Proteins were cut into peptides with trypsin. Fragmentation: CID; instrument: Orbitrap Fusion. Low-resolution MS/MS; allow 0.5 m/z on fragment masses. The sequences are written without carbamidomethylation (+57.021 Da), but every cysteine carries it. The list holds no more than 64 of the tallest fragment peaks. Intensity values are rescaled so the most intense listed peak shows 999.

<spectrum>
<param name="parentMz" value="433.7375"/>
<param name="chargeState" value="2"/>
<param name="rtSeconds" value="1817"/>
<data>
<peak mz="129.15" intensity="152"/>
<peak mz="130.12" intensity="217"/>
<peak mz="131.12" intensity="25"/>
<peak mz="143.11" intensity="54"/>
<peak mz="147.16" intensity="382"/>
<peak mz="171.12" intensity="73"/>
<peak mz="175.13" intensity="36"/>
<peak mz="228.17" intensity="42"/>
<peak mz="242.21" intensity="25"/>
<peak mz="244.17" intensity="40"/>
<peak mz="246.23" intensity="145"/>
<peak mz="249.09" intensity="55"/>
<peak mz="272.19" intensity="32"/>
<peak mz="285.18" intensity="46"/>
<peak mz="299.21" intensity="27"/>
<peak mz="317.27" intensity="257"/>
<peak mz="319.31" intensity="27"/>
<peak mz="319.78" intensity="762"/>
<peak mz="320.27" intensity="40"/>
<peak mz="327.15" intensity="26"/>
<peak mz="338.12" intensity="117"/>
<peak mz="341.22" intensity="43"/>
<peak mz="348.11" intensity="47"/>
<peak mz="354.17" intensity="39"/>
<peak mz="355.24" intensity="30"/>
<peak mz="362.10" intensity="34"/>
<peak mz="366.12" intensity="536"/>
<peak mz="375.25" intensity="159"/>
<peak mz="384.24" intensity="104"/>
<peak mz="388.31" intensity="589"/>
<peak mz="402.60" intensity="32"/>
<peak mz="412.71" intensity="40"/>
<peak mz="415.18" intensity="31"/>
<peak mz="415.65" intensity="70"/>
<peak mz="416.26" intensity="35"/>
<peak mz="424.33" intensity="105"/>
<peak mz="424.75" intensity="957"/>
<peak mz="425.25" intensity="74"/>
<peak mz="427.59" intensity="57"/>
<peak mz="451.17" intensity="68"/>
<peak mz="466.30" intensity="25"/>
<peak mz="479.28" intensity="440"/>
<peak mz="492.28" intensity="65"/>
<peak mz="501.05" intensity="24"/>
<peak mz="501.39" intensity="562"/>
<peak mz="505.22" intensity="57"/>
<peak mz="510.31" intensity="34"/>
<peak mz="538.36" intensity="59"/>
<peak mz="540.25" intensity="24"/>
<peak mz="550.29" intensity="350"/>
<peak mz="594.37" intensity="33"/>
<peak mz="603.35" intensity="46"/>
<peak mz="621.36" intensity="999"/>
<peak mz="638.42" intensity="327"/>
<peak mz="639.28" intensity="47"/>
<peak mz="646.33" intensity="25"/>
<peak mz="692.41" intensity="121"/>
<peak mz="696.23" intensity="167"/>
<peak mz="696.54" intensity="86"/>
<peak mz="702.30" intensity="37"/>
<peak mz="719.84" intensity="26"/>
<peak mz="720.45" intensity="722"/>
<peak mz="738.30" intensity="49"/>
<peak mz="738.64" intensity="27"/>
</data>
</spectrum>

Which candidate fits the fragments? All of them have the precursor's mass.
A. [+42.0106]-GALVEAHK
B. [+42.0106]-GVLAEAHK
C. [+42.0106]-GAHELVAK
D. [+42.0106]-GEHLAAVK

Option D, [+42.0106]-GEHLAAVK. Totals of matched b and y ions: 7 for A, 5 for B, 7 for C and 13 for D.

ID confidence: secure, 99%
Ions assigned: 129.15 (y1-H2O); 130.12 (y1-NH3); 147.16 (y1); 228.17 (y2-H2O); 246.23 (y2); 299.21 (y3-H2O); 317.27 (y3); 319.78 (y6^2); 338.12 (a3); 348.11 (b3-H2O); 366.12 (b3); 375.25 (y7-H2O^2); 384.24 (y7^2); 388.31 (y4); 424.75 (parent-H2O^2); 479.28 (b4); 501.39 (y5); 550.29 (b5); 603.35 (b6-H2O); 621.36 (b6); 638.42 (y6); 639.28 (y6 13C); 692.41 (a7); 702.30 (b7-H2O); 720.45 (b7)